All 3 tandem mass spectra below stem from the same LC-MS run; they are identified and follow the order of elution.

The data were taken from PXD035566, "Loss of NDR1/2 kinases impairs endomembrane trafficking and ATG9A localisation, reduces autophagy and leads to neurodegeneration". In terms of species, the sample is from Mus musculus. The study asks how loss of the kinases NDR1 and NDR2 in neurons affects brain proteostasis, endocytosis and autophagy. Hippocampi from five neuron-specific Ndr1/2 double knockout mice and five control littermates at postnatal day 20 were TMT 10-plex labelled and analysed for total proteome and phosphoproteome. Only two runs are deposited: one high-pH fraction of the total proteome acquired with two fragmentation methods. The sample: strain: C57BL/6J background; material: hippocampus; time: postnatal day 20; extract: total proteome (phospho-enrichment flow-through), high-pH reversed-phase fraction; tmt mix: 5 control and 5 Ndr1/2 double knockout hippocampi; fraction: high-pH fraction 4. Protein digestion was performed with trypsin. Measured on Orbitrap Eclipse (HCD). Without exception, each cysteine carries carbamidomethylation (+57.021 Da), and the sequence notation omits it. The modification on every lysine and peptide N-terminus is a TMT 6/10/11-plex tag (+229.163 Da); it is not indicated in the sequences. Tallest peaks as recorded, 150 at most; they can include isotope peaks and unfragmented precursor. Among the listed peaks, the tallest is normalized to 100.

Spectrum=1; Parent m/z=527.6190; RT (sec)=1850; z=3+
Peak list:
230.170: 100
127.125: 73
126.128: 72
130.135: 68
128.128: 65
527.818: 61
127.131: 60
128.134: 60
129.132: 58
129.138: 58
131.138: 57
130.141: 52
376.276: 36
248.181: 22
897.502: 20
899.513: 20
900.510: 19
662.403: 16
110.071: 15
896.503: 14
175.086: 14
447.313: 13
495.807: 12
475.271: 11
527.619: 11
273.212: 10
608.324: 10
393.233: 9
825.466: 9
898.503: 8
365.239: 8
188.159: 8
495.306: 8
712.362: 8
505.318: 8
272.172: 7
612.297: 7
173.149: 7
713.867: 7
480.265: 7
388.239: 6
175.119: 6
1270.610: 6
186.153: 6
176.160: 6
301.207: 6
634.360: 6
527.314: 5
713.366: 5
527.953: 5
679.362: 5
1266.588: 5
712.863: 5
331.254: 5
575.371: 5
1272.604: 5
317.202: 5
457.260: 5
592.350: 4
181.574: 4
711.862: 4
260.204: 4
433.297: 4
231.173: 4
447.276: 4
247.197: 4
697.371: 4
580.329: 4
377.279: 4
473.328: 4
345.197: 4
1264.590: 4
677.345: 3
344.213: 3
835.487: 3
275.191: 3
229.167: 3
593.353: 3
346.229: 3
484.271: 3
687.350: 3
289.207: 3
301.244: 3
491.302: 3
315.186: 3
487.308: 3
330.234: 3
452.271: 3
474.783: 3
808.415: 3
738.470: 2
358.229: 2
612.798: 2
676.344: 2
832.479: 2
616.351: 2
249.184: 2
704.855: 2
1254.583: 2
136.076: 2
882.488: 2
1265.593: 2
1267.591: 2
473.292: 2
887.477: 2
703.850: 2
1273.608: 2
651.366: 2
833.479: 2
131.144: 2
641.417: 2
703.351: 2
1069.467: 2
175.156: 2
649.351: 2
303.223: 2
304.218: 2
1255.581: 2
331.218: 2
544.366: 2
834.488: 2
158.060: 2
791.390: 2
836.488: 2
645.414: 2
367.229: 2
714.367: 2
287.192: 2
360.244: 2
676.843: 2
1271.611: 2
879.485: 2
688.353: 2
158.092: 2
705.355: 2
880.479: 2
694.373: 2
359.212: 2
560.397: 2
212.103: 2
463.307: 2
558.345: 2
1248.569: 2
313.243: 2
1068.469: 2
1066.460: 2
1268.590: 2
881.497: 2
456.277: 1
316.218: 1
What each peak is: {"126.128": "reporter ion", "127.125": "reporter ion", "127.131": "reporter ion", "128.128": "reporter ion", "128.134": "reporter ion", "129.132": "reporter ion", "129.138": "reporter ion", "130.135": "reporter ion", "130.141": "reporter ion", "131.138": "reporter ion", "131.144": "reporter ion", "230.170": "cleaved tag", "231.173": "cleaved tag 13C", "273.212": "a1", "301.207": "b1", "360.244": "a2", "376.276": "y1", "377.279": "y1 13C", "388.239": "b2", "447.276": "a3", "457.260": "b3-H2O", "475.271": "b3", "487.308": "y2-H2O", "505.318": "y2", "527.619": "prec+++", "527.953": "prec+++ 13C", "616.351": "y3-H2O", "634.360": "y3", "649.351": "a4", "677.345": "b4", "791.390": "b5", "887.477": "y5-NH3"}
Sequence: ASSW(ox)NREEK - 90%

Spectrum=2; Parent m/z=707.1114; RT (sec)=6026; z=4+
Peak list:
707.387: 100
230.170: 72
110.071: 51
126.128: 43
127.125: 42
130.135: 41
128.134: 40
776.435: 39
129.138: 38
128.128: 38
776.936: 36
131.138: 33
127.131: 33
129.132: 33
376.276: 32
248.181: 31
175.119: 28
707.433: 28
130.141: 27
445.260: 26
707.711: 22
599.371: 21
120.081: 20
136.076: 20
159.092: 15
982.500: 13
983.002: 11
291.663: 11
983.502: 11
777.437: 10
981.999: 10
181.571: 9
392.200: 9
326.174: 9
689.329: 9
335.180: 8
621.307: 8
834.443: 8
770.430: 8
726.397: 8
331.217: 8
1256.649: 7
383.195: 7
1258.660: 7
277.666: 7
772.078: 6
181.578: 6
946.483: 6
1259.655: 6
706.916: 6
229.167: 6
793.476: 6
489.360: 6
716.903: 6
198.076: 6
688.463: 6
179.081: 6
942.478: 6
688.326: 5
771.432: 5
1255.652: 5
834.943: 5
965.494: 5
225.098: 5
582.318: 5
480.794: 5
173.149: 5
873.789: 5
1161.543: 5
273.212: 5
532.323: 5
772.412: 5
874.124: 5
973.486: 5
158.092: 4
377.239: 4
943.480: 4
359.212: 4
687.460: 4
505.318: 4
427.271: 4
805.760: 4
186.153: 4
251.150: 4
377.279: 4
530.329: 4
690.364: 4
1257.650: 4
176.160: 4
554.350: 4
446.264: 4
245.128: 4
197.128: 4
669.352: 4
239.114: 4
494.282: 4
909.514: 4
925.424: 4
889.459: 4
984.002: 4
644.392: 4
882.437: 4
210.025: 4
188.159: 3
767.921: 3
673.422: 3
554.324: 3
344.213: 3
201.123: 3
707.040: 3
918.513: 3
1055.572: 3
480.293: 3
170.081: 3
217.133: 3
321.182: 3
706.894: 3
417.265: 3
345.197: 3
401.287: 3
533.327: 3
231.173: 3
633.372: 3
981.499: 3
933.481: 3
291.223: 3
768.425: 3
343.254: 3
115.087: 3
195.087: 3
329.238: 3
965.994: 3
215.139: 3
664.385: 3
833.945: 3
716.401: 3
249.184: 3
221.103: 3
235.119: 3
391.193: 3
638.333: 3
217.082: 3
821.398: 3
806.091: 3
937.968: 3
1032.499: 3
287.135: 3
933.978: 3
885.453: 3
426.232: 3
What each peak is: {"110.071": "imm(H)", "120.081": "imm(F)", "126.128": "reporter ion", "127.125": "reporter ion", "127.131": "reporter ion", "128.128": "reporter ion", "128.134": "reporter ion", "129.132": "reporter ion", "129.138": "reporter ion", "130.135": "reporter ion", "130.141": "reporter ion", "131.138": "reporter ion", "158.092": "y1-NH3", "175.119": "y1", "230.170": "cleaved tag", "231.173": "cleaved tag 13C", "291.663": "b3++", "321.182": "y5-H2O++", "326.174": "b4-H2O++", "331.217": "b1", "335.180": "b4++", "383.195": "b5-H2O++", "392.200": "b5++", "401.287": "y3", "417.265": "a2", "445.260": "b2", "446.264": "b2 13C", "530.329": "y4", "554.324": "a3", "582.318": "b3", "669.352": "b4", "767.921": "y12-NH3++", "768.425": "y12-NH3++ 13C", "776.435": "y12++", "776.936": "y12++ 13C", "777.437": "y12++ 13C2", "833.945": "y13++", "834.443": "y13++ 13C", "834.943": "y13++ 13C2", "909.514": "y7"}
Sequence: TNHSNIM(ox)DDPFIREHIEELLR as its M+1 isotope - 99%

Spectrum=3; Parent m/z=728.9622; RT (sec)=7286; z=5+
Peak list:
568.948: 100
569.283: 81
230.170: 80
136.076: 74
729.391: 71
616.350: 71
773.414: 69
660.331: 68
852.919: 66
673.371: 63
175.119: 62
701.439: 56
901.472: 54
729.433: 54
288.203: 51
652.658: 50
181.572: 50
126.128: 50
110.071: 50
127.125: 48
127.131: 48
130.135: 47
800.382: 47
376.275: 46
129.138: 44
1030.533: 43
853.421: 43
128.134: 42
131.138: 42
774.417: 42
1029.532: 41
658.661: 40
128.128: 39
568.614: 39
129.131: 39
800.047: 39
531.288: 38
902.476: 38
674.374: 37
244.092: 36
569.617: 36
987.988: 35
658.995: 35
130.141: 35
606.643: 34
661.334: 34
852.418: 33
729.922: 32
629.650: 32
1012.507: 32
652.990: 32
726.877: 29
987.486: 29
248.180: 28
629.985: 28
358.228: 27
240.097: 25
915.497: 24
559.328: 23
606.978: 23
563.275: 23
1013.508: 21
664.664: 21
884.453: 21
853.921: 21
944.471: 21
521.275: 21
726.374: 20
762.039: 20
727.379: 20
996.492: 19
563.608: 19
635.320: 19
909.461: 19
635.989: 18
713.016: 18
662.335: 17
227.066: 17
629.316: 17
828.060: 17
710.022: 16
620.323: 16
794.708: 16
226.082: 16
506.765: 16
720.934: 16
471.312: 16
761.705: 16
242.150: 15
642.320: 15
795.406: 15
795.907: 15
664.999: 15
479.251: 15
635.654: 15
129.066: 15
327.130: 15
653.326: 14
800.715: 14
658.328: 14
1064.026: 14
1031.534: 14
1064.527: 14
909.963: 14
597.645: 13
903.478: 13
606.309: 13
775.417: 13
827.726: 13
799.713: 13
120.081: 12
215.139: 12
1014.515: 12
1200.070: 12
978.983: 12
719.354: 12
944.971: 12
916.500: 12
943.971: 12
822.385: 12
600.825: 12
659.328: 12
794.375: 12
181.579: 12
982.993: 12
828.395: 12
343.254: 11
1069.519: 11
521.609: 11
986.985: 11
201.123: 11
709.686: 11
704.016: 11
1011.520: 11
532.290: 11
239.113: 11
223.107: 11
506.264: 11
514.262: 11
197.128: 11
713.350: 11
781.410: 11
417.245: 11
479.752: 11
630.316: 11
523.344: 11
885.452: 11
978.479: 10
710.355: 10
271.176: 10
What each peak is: {"110.071": "imm(H)", "126.128": "reporter ion", "127.125": "reporter ion", "127.131": "reporter ion", "128.128": "reporter ion", "128.134": "reporter ion", "129.131": "reporter ion", "129.138": "reporter ion", "130.135": "reporter ion", "130.141": "reporter ion", "131.138": "reporter ion", "136.076": "imm(Y)", "175.119": "y1", "230.170": "cleaved tag", "271.176": "y2-NH3", "288.203": "y2", "358.228": "b1", "417.245": "y3", "471.312": "b2", "506.264": "y8-H2O++", "506.765": "y8-H2O++ 13C", "514.262": "y4-NH3", "531.288": "y4", "532.290": "y4 13C", "568.614": "b12+++", "568.948": "b12+++ 13C", "569.283": "b12+++ 13C2", "569.617": "b12+++ 13C3", "600.825": "b8++", "606.309": "b13+++", "606.643": "b13+++ 13C", "606.978": "b13+++ 13C2", "635.320": "b14+++", "635.654": "b14+++ 13C", "635.989": "b14+++ 13C2", "642.320": "y5-H2O", "660.331": "y5", "661.334": "y5 13C", "662.335": "y5 13C2", "673.371": "b4", "674.374": "b4 13C", "726.374": "b10++", "726.877": "b10++ 13C", "727.379": "b10++ 13C2", "773.414": "y6", "774.417": "y6 13C", "775.417": "y6 13C2", "799.713": "b18+++", "800.047": "b18+++ 13C", "800.382": "b18+++ 13C2", "800.715": "b18+++ 13C3", "852.418": "b12++", "852.919": "b12++ 13C", "853.421": "b12++ 13C2", "853.921": "b12++ 13C3", "884.453": "y7-NH3", "885.452": "y7-NH3 13C", "901.472": "y7", "902.476": "y7 13C", "903.478": "y7 13C2", "915.497": "b6", "916.500": "b6 13C", "986.985": "b15-H2O++", "987.486": "b15-NH3++", "987.988": "b15-NH3++ 13C", "1011.520": "y8-H2O", "1012.507": "y8-NH3", "1013.508": "y8-NH3 13C", "1014.515": "y8-NH3 13C2", "1029.532": "y8", "1030.533": "y8 13C", "1031.534": "y8 13C2"}
Sequence: QLSDIEERHNHDLSSYQDTIQQLENELR as its M+1 isotope - 90%; QLSDIEERHN(deam)HDLSSYQDTIQQLENELR - 5%
Either deamidation, or the instrument picked a heavier isotope.